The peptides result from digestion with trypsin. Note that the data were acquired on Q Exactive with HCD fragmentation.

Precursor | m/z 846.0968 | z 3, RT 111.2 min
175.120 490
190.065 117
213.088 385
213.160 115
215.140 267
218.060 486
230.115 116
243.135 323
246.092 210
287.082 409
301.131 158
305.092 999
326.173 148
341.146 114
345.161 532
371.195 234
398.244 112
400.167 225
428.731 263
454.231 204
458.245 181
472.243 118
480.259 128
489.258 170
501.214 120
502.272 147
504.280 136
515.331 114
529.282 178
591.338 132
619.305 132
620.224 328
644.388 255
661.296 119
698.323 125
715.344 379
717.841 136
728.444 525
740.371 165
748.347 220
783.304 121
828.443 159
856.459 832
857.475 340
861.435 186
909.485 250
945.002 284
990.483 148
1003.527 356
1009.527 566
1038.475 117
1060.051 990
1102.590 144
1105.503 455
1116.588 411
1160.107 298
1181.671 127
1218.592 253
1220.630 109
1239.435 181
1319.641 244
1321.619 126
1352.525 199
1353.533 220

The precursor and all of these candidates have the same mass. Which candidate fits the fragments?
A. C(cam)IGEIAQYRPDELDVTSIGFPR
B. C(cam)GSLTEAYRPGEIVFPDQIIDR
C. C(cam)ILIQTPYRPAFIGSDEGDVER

Choice B, C(cam)GSLTEAYRPGEIVFPDQIIDR.

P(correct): 0.99
Peak assignments: y1 175.120 | a2 190.065 | PD internal 213.088 | IV internal 213.160 | LT internal 215.140 | b2 218.060 | EI internal 243.135 | b3-H2O 287.082 | b3 305.092 | PDQ internal 341.146 | y6-H2O++ 371.195 | b4-H2O 400.167 | y7++ 428.731 | PDQI internal 454.231 | b5-H2O 501.214 | y8++ 502.272 | b12++ 661.296 | b13++ 717.841 | y7 856.459 | y15++ 909.485 | y16++ 945.002 | y8 1003.527 | y17++ 1009.527 | b9 1038.475 | y18++ 1060.051 | y9 1102.590 | y19++ 1116.588 | y20++ 1160.107